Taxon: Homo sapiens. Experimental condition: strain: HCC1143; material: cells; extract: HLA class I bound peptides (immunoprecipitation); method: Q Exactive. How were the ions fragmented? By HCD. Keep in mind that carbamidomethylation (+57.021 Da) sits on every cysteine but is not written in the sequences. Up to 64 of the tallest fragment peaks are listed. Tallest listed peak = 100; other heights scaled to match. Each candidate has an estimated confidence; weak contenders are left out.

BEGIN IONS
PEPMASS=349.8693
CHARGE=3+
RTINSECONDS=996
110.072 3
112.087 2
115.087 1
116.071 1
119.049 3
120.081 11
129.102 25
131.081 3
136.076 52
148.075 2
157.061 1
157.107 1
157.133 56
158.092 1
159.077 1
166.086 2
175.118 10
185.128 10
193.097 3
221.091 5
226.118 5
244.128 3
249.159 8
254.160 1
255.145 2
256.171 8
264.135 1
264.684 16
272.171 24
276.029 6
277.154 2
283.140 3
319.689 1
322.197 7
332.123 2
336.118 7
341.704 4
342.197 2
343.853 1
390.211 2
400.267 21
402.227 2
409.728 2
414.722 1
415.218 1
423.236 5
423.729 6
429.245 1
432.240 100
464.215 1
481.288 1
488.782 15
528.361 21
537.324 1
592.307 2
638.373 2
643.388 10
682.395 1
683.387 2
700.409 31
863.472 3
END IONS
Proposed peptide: ALYGDKKPR
Probability correct: 99%
Modified residues: none | Elemental formula: C47H78N14O13 | Intensity explained: 84% | Protein: Regulation of nuclear pre-mRNA domain-containing protein 1A (RPRD1A, Q96P16) | Residues: 128-136 | Organism: Homo sapiens | Order taken from the database: none
Assignments:
y1: 175.118
y2: 272.171
y3: 400.267
y4: 528.361
y4++: 264.684
y5: 643.388
y5++: 322.197
y6: 700.409
y7: 863.472
y7++: 432.240
y8++: 488.782
b2: 185.128
y1-H2O: 157.107
y1-NH3: 158.092
y2-H2O: 254.160
y2-NH3: 255.145
y4-NH3++: 256.171
y6-H2O: 682.395
y6-NH3: 683.387
y6-H2O++: 341.704
y6-NH3++: 342.197
y7-H2O++: 423.236
y7-NH3++: 423.729
a2: 157.133
int(YG-CO): 193.097
int(YG): 221.091
int(DK): 244.128
int(LY-CO): 249.159
int(LY): 277.154
int(YGD): 336.118
int(GDKK): 429.245
int(YGDK): 464.215
imm R-NH3: 112.087
imm Y: 136.076